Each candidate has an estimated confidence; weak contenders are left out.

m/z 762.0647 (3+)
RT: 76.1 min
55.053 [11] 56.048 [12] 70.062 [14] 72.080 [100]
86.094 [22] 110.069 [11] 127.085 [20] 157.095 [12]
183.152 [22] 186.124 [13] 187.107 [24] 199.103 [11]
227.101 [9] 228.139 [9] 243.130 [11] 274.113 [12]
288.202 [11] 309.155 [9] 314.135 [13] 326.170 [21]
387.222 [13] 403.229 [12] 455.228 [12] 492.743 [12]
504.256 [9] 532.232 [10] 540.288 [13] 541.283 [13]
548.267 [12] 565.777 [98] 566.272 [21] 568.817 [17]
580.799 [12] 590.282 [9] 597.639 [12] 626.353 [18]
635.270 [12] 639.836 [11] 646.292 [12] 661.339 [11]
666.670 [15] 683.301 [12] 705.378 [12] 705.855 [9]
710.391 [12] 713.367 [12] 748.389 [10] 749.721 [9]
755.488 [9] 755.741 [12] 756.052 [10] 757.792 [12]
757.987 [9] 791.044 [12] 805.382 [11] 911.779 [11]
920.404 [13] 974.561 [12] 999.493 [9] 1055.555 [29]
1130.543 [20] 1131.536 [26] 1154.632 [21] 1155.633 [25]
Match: DVNVRPLFGGVPLDSQEGGATR (90%)
Molecular formula: C98H158N30O33
Calculated monoisotopic mass: 2283.1608 Da
Precursor error: +5.0 ppm
Intensity explained: 46%
Source protein: Ribonuclease BN-like protein (rbnBN1, I3R7R4)
Residues: 262-283
Observed mass: 2283.172 Da
Order not shown by the fragments: D1-G10, S15-Q16, E17-R22
Assignments:
70.062: imm(P)
72.080: imm(V)
86.094: imm(L/I)
187.107: a2
326.170: PLD internal
565.777: y11²⁺
568.817: b11-H2O²⁺
590.282: y6
626.353: b12²⁺
756.052: p-H2O³⁺
805.382: y8
920.404: y9
1055.555: b10
1130.543: y11
1131.536: y11 13C
1154.632: b11
1155.633: b11 13C

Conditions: Taxonomy: Haloferax mediterranei ATCC 33500. Conditions of this sample: strain: R-4 (ATCC 33500); material: membrane fraction (detergent micelles); genotype: wild type; treatment: anaerobic with 50 mM nitrate (denitrifying); time: 6 days anaerobic incubation; medium: 20% salt water with 0.5% yeast extract; extract: Triton X-100 solubilised membrane proteins; method: reversed-phase peptide LC, positive ESI QTOF, Auto MS/MS. The protease used was trypsin. The data were collected using CID fragmentation.